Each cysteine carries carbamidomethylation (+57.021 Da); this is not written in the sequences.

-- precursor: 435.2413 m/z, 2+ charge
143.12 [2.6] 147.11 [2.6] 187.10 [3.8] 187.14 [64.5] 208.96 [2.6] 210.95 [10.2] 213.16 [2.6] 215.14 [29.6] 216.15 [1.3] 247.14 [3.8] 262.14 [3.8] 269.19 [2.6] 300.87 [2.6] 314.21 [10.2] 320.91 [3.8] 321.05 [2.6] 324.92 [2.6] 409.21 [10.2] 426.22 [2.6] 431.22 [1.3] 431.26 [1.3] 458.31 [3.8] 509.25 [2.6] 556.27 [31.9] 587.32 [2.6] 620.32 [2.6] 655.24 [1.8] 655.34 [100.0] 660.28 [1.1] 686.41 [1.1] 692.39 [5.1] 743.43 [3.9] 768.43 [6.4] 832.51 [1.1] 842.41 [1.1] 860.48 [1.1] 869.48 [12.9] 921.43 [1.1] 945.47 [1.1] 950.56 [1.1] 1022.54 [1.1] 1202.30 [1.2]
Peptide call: TLVFFDK, almost certain
Modified residues: none; Molecular formula: C43H64N8O11; Monoisotopic mass: 868.4695 Da; Precursor mass error: -1.6 ppm; Intensity explained: 79%; Bond coverage: 6 of 6; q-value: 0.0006; Stretches of unproven order: none
Fragment annotation:
- y1, 147.11
- a2, 187.14
- int LV, 213.16
- b2, 215.14
- int VF, 247.14
- y2, 262.14
- b3, 314.21
- y3, 409.21
- y4, 556.27
- y5, 655.34
- y6, 768.43
- precursor, 869.48

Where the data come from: Proteins were digested with trypsin. The instrument was TripleTOF 6600+.